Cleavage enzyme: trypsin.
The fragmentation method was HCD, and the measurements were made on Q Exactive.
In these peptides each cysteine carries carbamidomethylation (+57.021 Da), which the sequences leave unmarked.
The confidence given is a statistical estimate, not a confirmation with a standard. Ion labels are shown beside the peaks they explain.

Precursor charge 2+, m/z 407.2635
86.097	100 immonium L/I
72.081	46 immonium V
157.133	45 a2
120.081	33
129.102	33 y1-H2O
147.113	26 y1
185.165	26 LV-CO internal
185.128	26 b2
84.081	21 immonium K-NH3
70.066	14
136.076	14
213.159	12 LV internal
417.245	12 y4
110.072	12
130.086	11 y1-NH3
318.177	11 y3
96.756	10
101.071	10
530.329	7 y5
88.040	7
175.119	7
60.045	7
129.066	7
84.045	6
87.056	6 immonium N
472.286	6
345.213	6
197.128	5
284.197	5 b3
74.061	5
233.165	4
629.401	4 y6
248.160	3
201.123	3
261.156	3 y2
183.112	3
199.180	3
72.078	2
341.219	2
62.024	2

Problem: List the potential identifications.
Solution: ALVIVGNK
Estimated probability: 99%

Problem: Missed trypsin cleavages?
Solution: None present.

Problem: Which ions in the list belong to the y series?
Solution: y1, y2, y3, y4, y5 and y6.